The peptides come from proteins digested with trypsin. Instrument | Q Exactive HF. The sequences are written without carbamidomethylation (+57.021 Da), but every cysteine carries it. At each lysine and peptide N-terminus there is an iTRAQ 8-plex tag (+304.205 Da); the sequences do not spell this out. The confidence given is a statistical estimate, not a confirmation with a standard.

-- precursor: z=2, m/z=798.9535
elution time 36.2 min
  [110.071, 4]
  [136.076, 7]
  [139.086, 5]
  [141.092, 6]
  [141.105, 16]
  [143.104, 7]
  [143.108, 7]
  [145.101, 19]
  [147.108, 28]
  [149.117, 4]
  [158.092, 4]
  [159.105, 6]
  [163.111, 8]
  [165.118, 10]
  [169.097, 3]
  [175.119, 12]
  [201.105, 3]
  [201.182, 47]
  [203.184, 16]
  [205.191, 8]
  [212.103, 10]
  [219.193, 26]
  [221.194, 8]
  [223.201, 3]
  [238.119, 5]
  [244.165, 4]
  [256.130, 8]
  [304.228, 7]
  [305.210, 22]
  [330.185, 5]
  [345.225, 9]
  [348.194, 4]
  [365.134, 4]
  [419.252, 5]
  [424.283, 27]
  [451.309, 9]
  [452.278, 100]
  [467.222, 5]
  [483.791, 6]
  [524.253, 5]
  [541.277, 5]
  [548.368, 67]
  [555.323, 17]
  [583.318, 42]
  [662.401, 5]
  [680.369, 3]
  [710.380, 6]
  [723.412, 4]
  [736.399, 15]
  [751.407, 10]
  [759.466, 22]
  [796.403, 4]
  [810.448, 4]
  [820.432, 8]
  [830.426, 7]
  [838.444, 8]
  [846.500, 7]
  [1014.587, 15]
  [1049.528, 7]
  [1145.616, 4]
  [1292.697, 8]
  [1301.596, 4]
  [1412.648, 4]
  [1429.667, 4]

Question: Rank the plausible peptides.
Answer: FMPASPNPK [99%]

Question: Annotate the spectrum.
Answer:
169.097 → int PA
212.103 → int PN
238.119 → int PAS-H2O
256.130 → int PAS
305.210 → whole tag
424.283 → a1
451.309 → y1
452.278 → b1
467.222 → int PASPN
548.368 → y2
555.323 → a2
583.318 → b2
662.401 → y3
680.369 → b3
723.412 → a4
751.407 → b4
759.466 → y4
810.448 → a5
820.432 → b5-H2O
838.444 → b5
846.500 → y5
1014.587 → y7
1049.528 → b7
1145.616 → y8

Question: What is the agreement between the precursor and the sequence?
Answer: The m/z calculates to 798.9550, so the error is -1.9 ppm.

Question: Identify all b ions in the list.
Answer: b1, b2, b3, b4, b5 and b7.

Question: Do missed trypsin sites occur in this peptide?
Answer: Count: 0.

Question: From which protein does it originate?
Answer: Vitamin D-binding protein (GC, A0A8C2RP84), residues 336 to 344.